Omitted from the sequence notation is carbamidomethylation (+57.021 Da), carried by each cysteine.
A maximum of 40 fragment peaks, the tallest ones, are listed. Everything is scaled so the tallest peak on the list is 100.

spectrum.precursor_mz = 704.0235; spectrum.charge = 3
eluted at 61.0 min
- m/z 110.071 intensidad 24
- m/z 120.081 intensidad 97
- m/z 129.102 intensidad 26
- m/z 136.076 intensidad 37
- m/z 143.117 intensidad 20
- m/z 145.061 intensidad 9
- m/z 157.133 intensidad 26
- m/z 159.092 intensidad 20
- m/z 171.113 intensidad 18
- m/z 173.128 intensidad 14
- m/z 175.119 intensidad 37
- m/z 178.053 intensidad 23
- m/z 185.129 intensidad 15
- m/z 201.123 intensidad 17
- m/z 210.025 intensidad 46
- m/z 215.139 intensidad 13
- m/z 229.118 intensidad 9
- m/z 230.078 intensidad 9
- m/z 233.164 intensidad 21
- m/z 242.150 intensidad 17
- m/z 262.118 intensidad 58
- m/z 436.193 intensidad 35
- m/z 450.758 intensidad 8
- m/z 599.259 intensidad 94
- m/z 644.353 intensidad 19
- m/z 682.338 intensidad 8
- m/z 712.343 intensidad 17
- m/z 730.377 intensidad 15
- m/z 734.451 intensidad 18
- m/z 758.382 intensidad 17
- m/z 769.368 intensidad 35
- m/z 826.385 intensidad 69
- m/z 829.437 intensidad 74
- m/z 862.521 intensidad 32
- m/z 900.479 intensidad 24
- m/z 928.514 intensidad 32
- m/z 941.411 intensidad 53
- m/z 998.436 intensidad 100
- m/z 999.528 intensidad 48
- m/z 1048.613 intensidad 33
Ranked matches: {"VFFHLNAVALGDGGLYTCR": "confident"}
PTMs: only the fixed ones
Chemical formula: C96H144N26O26S
Precursor error: +1.0 ppm
Bonds covered: 12 of 18
Protein's organism: Felis catus
Measured neutral mass: 2109.049 Da
Residues whose order the peaks leave open: V1-L5, N6-A7, T17-C18
Labelled peaks: 110.071 = imm(H); 120.081 = imm(F); 136.076 = imm(Y); 143.117 = internal-AV-28; 157.133 = internal-AL-28; 171.113 = internal-AV; 175.119 = y1; 185.129 = internal-AL; 230.078 = internal-GDG; 242.150 = internal-AVA; 436.193 = y3; 599.259 = y4; 644.353 = b5; 712.343 = y5; 769.368 = y6; 826.385 = y7; 829.437 = b7; 928.514 = b8; 941.411 = y8; 998.436 = y9; 999.528 = b9

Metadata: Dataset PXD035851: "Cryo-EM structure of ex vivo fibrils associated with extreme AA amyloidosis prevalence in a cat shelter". The sample comes from Felis catus. The sample: strain: domestic short hair; material: kidney; health: AA amyloidosis with renal failure; setting: animal shelter. Cleavage enzyme: trypsin. Instrument and fragmentation method: Q Exactive, HCD.